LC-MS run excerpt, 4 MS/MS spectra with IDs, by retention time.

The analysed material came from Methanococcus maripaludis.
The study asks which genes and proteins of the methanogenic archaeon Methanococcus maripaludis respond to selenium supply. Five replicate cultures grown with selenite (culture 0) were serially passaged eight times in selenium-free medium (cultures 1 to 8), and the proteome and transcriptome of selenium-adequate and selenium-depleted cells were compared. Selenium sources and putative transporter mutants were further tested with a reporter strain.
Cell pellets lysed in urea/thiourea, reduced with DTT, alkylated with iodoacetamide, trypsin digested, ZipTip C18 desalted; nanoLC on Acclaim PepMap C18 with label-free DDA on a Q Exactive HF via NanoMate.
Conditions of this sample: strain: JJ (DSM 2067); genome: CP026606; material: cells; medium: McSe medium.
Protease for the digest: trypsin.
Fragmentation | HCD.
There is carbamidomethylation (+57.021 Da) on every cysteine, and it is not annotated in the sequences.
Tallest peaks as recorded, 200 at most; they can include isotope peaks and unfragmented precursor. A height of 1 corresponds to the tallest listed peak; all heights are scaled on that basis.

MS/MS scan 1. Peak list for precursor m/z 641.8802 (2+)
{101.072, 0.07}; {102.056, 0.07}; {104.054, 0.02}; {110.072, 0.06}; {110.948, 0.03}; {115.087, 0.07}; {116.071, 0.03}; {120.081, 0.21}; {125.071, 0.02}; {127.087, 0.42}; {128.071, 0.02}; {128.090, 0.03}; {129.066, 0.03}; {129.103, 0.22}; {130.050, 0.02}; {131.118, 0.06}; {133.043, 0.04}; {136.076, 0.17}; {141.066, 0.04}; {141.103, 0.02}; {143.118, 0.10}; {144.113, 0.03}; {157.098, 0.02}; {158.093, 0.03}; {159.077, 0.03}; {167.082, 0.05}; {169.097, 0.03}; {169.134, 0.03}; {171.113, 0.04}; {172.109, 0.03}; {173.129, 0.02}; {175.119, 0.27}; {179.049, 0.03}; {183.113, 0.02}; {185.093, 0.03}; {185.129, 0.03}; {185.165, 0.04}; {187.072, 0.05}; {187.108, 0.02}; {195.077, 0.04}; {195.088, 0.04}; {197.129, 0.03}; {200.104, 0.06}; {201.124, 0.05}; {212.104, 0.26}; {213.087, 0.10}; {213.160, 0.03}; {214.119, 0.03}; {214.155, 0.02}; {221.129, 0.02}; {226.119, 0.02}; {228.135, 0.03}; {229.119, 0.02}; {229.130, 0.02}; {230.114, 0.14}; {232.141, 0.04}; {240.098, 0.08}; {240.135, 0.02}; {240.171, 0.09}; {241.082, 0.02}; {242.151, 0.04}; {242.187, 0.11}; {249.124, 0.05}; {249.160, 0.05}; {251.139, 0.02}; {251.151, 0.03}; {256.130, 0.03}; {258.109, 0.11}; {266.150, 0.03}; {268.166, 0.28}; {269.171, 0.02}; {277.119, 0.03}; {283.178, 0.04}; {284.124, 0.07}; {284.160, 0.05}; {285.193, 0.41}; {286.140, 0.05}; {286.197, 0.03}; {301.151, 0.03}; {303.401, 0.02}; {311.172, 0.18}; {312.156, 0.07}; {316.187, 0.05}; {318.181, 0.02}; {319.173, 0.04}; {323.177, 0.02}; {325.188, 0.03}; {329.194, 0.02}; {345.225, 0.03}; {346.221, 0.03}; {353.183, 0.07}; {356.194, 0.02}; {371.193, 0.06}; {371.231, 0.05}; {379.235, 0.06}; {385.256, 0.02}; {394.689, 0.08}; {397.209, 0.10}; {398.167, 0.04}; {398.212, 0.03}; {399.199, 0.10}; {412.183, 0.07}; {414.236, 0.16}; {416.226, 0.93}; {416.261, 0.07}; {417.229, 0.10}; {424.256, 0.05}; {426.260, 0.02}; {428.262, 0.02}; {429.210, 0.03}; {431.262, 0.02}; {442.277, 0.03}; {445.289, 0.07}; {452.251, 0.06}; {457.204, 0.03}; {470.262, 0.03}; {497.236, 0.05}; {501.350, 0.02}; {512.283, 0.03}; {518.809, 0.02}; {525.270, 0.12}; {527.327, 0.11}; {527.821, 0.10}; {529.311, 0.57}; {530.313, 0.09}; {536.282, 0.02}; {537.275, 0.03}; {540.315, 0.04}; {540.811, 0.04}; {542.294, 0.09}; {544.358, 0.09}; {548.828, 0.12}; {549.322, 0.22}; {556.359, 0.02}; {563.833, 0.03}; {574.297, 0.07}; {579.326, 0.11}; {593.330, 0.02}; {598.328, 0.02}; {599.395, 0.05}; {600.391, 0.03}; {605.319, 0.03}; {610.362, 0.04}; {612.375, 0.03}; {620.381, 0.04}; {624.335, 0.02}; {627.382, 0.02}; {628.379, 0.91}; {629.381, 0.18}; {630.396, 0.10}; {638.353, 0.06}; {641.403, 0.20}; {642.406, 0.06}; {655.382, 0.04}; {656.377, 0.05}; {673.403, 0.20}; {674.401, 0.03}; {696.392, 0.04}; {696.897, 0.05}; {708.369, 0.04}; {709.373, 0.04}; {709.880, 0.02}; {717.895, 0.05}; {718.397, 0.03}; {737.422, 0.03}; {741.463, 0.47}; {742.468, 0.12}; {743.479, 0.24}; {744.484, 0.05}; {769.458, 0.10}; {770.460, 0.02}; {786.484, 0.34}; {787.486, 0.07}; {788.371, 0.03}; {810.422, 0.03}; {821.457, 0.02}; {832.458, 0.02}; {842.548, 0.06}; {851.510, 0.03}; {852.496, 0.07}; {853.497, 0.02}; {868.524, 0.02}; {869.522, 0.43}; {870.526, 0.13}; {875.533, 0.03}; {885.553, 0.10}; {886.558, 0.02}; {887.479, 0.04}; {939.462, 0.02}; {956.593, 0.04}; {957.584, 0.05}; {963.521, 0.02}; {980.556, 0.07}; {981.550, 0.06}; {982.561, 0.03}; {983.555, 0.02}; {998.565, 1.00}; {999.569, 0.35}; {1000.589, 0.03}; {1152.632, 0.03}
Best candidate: LK(carb)EQIVLPSGR (fairly confident, 90%)
Observed mass: 1281.746 Da
What each peak is:
101.072,imm. Q
102.056,imm. E
157.098,PS-CO internal
158.093,y1-NH3
167.082,PS-H2O internal
175.119,y1
185.093,PS internal
185.165,IV-CO internal
213.160,IV internal
214.155,QI-CO internal
230.114,EQ-CO internal
232.141,y2
240.098,EQ-H2O internal
242.151,QI internal
258.109,EQ internal
268.166,b2-NH3
269.171,b2-NH3 13C
285.193,b2
286.197,b2 13C
301.151,K(carb)E internal
319.173,y3
353.183,EQI-H2O internal
371.193,EQI internal
371.231,y7^2
397.209,b3-NH3
398.212,y4-H2O
399.199,y4-NH3
414.236,b3
416.226,y4
417.229,y4 13C
426.260,y8-H2O^2
429.210,K(carb)EQ internal
470.262,EQIV internal
512.283,y5-NH3
525.270,b4-NH3
529.311,y5
530.313,y5 13C
542.294,b4
610.362,y6-H2O
627.382,a5
628.379,y6
629.381,y6 13C
638.353,b5-NH3
655.382,b5
737.422,b6-NH3
741.463,y7
742.468,y7 13C
851.510,y8-H2O
852.496,y8-NH3
853.497,y8-NH3 13C
869.522,y8
870.526,y8 13C
980.556,y9-H2O
981.550,y9-H2O 13C
982.561,y9-H2O 13C2
998.565,y9
999.569,y9 13C
1152.632,y10-NH3

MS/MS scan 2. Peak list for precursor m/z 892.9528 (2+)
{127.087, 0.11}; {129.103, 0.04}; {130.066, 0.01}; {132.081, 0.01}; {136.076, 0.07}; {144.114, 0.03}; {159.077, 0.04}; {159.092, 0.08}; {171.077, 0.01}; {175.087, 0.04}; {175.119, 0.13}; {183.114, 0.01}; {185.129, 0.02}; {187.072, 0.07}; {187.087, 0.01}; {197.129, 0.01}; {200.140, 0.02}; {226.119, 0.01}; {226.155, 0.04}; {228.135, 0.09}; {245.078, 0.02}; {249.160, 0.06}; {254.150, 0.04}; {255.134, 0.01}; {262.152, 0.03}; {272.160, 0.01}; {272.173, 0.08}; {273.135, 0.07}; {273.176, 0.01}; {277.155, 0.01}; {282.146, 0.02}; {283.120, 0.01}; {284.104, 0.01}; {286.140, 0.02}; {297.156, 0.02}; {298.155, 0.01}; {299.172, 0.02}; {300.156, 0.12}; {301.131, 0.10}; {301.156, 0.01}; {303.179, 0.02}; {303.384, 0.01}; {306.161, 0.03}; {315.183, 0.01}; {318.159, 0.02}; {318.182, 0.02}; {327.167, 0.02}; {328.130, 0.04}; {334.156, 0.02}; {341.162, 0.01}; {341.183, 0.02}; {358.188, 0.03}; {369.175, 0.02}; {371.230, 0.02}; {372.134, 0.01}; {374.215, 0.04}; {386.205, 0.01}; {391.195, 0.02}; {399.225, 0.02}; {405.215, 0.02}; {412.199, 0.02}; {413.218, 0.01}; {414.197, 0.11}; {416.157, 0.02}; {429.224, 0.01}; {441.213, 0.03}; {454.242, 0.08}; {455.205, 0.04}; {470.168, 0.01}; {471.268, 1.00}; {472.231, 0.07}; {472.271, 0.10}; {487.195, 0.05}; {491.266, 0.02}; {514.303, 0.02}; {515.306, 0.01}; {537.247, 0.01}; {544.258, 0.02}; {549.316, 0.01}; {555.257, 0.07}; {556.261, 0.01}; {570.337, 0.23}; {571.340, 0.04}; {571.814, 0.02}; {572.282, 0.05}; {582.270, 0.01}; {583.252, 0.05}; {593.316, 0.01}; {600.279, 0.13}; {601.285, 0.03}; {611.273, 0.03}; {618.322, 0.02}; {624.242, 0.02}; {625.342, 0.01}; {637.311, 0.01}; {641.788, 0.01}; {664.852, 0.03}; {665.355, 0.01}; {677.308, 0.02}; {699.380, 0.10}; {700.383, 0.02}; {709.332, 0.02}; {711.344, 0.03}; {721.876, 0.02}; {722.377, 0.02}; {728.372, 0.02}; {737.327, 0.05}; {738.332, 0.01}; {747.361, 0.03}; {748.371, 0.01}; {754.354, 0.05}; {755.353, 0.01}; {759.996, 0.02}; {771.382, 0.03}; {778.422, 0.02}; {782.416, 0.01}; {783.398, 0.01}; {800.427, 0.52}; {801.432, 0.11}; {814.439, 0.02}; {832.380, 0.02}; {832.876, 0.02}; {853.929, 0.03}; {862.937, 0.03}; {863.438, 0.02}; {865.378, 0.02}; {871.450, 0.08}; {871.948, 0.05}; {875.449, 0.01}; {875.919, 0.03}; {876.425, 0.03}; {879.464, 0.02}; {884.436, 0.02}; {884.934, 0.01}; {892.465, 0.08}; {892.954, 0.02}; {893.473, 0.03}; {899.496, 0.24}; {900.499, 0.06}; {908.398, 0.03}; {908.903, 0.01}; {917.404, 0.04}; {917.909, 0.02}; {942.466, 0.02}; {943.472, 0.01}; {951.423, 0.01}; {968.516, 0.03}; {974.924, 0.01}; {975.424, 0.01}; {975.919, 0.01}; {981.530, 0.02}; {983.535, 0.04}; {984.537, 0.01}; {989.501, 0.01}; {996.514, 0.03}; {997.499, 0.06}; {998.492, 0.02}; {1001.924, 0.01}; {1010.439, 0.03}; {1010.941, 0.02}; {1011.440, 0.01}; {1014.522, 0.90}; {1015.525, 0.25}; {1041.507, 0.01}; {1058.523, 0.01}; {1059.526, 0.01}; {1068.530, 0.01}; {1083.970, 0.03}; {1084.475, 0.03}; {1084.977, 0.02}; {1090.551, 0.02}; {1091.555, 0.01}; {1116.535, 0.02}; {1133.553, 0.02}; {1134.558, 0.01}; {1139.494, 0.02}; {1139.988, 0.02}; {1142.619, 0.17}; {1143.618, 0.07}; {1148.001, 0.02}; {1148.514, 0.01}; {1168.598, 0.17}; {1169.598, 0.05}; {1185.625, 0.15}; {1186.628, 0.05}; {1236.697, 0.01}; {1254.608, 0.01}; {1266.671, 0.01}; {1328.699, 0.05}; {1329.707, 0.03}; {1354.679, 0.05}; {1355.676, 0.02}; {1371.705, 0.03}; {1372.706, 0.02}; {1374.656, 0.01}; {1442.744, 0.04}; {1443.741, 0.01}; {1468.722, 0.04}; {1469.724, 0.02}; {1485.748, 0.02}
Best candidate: DAINWK(carb)DVTEVPAQR (fairly confident, 90%)
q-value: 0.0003
Observed mass: 1783.891 Da
What each peak is:
159.077,a2
159.092,imm. W
175.119,y1
185.129,AI internal
187.072,b2
197.129,VP internal
200.140,IN-CO internal
228.135,IN internal
272.160,a3
273.135,NW-CO internal
282.146,b3-H2O
297.156,PAQ internal
299.172,AIN internal
300.156,b3
301.131,NW internal
303.179,y2
358.188,WK(carb) internal
374.215,y3
386.205,a4
414.197,b4
454.242,y4-NH3
471.268,y4
472.231,NWK(carb) internal
472.271,y4 13C
570.337,y5
571.340,y5 13C
572.282,a5
582.270,b5-H2O
583.252,b5-NH3
593.316,y10^2
600.279,b5
601.285,b5 13C
699.380,y6
700.383,y6 13C
754.354,b6-NH3
755.353,b6-NH3 13C
771.382,b6
782.416,y7-H2O
783.398,y7-NH3
800.427,y7
801.432,y7 13C
884.436,precursor-NH3^2
884.934,precursor-NH3^2 13C
892.954,precursor^2
899.496,y8
900.499,y8 13C
996.514,y9-H2O
997.499,y9-NH3
1014.522,y9
1015.525,y9 13C
1168.598,y10-NH3
1169.598,y10-NH3 13C
1185.625,y10
1186.628,y10 13C
1354.679,y11-NH3
1355.676,y11-NH3 13C
1371.705,y11
1372.706,y11 13C
1468.722,y12-NH3
1469.724,y12-NH3 13C
1485.748,y12

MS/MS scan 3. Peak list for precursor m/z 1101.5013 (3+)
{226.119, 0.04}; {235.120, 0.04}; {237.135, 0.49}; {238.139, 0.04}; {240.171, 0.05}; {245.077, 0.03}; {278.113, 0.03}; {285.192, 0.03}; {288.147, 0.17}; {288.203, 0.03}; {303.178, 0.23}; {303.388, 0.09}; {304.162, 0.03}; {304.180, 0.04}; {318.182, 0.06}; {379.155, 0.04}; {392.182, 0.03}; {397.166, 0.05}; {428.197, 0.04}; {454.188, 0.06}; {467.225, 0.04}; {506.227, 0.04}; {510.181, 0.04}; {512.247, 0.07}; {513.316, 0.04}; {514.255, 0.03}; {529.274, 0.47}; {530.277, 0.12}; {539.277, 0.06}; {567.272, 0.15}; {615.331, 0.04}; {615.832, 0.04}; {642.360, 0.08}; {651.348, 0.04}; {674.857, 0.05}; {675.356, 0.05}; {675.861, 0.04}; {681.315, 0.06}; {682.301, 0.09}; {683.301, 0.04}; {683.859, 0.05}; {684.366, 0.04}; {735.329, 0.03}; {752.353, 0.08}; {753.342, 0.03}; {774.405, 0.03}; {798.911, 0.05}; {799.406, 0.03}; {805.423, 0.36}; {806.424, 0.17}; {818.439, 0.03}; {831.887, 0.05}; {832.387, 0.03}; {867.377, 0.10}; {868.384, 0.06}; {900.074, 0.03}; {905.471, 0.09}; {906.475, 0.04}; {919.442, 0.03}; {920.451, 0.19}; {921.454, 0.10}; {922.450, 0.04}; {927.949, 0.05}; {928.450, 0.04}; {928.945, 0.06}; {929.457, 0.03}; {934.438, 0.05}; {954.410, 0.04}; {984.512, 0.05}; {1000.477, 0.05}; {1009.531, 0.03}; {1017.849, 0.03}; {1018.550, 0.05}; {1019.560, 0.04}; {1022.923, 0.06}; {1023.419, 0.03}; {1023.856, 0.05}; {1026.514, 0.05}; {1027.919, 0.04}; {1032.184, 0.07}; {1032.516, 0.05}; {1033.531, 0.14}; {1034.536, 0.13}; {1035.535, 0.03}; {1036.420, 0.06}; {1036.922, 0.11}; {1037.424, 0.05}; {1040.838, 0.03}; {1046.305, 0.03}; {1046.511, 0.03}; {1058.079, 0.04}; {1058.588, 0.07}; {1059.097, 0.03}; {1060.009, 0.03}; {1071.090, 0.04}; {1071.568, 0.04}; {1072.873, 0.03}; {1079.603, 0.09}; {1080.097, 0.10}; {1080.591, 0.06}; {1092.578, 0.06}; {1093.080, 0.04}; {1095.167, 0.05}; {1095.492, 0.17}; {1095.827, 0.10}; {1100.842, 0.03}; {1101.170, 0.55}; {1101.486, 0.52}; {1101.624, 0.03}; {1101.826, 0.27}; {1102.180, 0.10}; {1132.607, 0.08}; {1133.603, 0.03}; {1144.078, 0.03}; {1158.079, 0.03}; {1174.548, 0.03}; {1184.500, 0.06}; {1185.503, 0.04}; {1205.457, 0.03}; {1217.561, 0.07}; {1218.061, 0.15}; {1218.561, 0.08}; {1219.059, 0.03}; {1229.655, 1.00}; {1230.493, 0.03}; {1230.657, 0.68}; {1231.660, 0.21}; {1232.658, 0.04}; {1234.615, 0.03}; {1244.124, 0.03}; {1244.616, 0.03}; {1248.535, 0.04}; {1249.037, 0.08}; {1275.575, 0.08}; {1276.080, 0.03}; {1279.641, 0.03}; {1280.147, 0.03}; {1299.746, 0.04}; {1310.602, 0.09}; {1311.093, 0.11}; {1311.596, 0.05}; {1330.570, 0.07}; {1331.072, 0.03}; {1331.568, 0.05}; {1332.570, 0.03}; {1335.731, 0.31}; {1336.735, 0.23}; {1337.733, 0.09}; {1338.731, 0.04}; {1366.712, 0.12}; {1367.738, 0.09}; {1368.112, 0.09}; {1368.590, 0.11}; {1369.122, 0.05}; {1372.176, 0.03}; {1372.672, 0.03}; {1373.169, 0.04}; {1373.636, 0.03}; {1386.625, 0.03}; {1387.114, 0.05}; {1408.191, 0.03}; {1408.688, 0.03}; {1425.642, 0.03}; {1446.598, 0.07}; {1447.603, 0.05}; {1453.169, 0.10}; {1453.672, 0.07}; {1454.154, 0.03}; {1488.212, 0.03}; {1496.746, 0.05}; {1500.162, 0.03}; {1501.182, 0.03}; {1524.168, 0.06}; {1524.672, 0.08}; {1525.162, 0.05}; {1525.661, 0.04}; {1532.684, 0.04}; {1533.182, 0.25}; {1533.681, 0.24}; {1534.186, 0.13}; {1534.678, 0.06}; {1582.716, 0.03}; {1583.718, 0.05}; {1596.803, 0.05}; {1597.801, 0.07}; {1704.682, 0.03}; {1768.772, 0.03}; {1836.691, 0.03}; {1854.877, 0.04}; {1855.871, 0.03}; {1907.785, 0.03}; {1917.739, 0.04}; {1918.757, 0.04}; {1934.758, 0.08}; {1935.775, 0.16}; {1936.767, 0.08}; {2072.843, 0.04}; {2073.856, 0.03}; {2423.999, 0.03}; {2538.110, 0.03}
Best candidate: HVCGLNAN(deam)STEFDEETEHPVIDYIPEQR selected as M+2 (fairly confident, 85%)
Observed mass: 3301.482 Da (M+2 peak)
What each peak is:
235.120,HP internal
237.135,b2
238.139,b2 13C
245.077,DE internal
303.178,y2
304.180,y2 13C
379.155,b3-H2O
392.182,IDY internal
397.166,b3
454.188,b4
512.247,y4-NH3
529.274,y4
530.277,y4 13C
539.277,a5
567.272,b5
615.331,y10^2
615.832,y10^2 13C
642.360,y5
674.857,y11-H2O^2
675.356,y11-NH3^2
675.861,y11-NH3^2 13C
681.315,b6
683.859,y11^2
684.366,y11^2 13C
735.329,b7-NH3
752.353,b7
798.911,y13^2
799.406,y13^2 13C
805.423,y6
806.424,y6 13C
867.377,b8
868.384,b8 13C
919.442,y15-NH3^2
920.451,y7
921.454,y7 13C
922.450,y7 13C2
927.949,y15^2
928.450,y15^2 13C
928.945,y15^2 13C2
954.410,b9
1027.919,b18-NH3^2
1033.531,y8
1034.536,y8 13C
1035.535,y8 13C2
1036.420,b18^2
1036.922,b18^2 13C
1037.424,b18^2 13C2
1095.167,precursor-NH3^3
1095.492,precursor-NH3^3 13C
1095.827,precursor-NH3^3 13C2
1132.607,y9
1133.603,y9 13C
1184.500,b11
1185.503,b11 13C
1217.561,y20^2
1218.061,y20^2 13C
1218.561,y20^2 13C2
1219.059,y20^2 13C3
1229.655,y10
1230.657,y10 13C
1231.660,y10 13C2
1232.658,y10 13C3
1248.535,b22^2
1249.037,b22^2 13C
1310.602,y22^2
1311.093,y22^2 13C
1311.596,y22^2 13C2
1366.712,y11
1386.625,b24^2
1446.598,b13
1447.603,b13 13C
1524.168,y26-NH3^2
1524.672,y26-NH3^2 13C
1525.162,y26-NH3^2 13C2
1525.661,y26-NH3^2 13C3
1532.684,y26^2
1533.182,y26^2 13C
1533.681,y26^2 13C2
1534.186,y26^2 13C3
1596.803,y13
1597.801,y13 13C
1704.682,b15
1854.877,y15
1855.871,y15 13C
1917.739,b17-NH3
1918.757,b17-NH3 13C
1934.758,b17
1935.775,b17 13C
1936.767,b17 13C2

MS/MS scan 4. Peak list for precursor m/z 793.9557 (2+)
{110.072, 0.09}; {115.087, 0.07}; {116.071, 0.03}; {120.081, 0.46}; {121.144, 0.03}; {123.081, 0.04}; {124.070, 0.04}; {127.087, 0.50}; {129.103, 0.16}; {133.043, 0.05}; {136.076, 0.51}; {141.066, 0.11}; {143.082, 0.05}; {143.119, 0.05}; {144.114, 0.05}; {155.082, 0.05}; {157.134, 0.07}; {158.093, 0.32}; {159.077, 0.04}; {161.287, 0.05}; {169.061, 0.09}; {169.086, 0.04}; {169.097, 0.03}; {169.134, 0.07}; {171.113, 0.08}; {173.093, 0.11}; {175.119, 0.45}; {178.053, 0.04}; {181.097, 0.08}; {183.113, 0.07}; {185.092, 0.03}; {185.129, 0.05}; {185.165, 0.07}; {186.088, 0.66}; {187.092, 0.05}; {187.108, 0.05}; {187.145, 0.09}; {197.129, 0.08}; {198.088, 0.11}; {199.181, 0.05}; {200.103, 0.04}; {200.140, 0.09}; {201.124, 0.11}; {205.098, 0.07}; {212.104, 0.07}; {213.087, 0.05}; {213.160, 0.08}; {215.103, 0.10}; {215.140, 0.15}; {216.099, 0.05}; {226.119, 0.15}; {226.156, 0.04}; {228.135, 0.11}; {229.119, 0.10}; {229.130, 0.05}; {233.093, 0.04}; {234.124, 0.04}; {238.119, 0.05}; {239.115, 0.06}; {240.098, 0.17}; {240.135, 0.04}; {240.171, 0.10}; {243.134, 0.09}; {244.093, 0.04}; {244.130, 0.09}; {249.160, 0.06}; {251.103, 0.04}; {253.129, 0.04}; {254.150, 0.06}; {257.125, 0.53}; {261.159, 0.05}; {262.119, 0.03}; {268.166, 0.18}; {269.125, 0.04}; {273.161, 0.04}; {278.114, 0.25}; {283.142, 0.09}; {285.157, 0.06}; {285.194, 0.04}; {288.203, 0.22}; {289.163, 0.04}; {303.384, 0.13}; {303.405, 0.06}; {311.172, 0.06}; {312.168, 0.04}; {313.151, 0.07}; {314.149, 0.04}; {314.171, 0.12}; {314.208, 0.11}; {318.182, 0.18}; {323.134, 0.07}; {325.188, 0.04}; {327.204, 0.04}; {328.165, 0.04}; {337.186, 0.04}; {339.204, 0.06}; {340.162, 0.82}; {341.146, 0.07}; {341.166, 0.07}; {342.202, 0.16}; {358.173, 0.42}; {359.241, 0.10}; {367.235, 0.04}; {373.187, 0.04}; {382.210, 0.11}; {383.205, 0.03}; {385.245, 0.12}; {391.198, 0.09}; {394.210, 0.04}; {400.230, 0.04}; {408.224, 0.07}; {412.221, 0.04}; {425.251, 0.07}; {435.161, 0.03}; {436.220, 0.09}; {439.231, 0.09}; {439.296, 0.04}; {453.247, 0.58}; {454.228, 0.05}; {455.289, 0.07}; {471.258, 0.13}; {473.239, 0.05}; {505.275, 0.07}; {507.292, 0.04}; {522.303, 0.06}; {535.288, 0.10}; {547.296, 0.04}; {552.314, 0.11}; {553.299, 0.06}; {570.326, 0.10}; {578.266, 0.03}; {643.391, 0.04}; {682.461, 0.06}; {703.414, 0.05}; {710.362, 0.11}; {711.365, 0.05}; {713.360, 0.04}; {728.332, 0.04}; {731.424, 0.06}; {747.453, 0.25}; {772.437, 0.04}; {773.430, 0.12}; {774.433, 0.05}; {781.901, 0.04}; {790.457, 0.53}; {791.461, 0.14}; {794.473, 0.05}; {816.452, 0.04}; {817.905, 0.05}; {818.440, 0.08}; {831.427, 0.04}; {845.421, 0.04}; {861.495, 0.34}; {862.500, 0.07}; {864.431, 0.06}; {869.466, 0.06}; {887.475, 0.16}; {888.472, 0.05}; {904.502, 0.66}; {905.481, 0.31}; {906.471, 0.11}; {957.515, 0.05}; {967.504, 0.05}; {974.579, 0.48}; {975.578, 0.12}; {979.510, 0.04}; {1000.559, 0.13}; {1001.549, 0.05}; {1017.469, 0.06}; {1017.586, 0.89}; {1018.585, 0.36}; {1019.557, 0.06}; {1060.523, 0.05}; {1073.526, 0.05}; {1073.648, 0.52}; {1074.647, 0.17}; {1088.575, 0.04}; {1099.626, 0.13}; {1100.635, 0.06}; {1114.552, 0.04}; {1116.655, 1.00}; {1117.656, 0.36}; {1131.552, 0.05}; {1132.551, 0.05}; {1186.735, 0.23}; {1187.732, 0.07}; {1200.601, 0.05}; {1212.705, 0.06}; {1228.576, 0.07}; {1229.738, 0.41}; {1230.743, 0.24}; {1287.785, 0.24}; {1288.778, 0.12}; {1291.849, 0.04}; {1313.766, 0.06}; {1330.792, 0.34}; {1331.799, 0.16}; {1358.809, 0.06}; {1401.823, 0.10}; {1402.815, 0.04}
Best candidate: NAATIVINPK(carb)YALR (fairly confident, 90%)
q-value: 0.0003
Observed mass: 1585.897 Da
What each peak is:
115.087,AA-CO internal
136.076,imm. Y
143.082,AA internal
155.082,AT-H2O internal
157.134,AL-CO internal
158.093,a2
169.061,b2-NH3
173.093,AT internal
175.119,y1
185.129,AL internal
185.165,IV-CO internal
186.088,b2
187.092,b2 13C
187.145,TI-CO internal
197.129,TI-H2O internal
200.140,IN-CO internal
212.104,NP internal
213.160,IV internal
215.140,TI internal
226.119,AAT-H2O internal
228.135,IN internal
229.130,a3
239.115,b3-H2O
240.098,b3-NH3
244.130,AAT internal
257.125,b3
288.203,y2
314.208,TIV internal
325.188,INP internal
327.204,VIN internal
340.162,b4-H2O
341.146,b4-NH3
341.166,b4-H2O 13C
358.173,b4
359.241,y3
383.205,NPK(carb) internal
385.245,ATIV internal
453.247,b5-H2O
454.228,b5-NH3
471.258,b5
505.275,y4-NH3
522.303,y4
552.314,b6-H2O
553.299,b6-NH3
570.326,b6
773.430,y6-NH3
774.433,y6-NH3 13C
790.457,y6
791.461,y6 13C
887.475,y7-NH3
888.472,y7-NH3 13C
904.502,y7
1000.559,y8-NH3
1017.586,y8
1018.585,y8 13C
1099.626,y9-NH3
1100.635,y9-NH3 13C
1116.655,y9
1117.656,y9 13C
1212.705,y10-NH3
1229.738,y10
1230.743,y10 13C
1313.766,y11-NH3
1330.792,y11
1331.799,y11 13C
1401.823,y12
1402.815,y12 13C